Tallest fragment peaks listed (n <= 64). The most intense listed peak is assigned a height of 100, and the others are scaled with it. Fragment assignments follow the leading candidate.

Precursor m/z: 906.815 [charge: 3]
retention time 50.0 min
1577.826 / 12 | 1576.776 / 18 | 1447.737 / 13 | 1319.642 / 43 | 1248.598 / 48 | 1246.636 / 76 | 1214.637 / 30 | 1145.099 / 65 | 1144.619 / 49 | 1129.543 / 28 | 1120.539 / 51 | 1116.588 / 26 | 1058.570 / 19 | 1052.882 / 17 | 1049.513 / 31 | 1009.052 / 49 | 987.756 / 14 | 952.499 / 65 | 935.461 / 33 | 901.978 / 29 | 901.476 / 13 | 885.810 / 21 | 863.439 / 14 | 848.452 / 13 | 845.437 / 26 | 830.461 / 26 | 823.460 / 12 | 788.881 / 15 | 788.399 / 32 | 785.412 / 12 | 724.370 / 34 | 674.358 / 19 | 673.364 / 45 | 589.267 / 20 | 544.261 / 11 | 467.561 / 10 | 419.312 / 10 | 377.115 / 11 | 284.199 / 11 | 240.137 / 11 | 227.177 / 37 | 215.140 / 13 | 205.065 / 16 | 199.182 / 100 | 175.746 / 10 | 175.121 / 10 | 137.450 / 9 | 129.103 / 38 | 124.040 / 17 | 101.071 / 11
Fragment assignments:
y1 +R 175.121
y6 673.364
y7 +D 788.399
y8 +F 935.461
y9 +N 1049.513
y10 +A 1120.539
y11 +Q 1248.598
y12 +A 1319.642
y13 +K 1447.737
y13^2 724.370
y14 +E 1576.776
y14^2 788.881
y15^2 +I 845.437
y16^2 +L 901.978
y17^2 +T 952.499
y18^2 +L 1009.052
y19^2 +V 1058.570
y21^2 +GD 1144.619
y23^2 +GM[+15.9949] 1246.636
b2 +IL 227.177
b3 +G 284.199
y23-CH4SO^2 1214.637
a2 199.182
internal GM[+15.9949] 205.065
internal LT 215.140
internal GM[+15.9949]GD 377.115
Imm-Q 101.071
Peptide: ILGM[+15.9949]GDVLTLIEKAQANFDAEQVAR (0.99)
Theoretical neutral mass: 2717.4058 Da; Bond coverage: 18 of 24; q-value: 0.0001; From protein: Signal recognition particle protein (ffh, A0A1M6KU80); Observed mass: 2717.423 Da; Order not shown by the fragments: G5-D6, A20-A24

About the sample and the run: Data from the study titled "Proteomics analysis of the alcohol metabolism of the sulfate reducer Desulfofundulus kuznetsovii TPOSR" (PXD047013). Material from Desulfofundulus sp. TPOSR was analysed. Recorded for this sample: strain: TPOSR (DSM 110707); genome: GCF_011393055.1; material: cells; treatment: lactate (20 mM) as electron donor; time: mid-exponential phase. Proteolysis: trypsin. Note that the data were acquired on Orbitrap Exploris 480 with HCD fragmentation.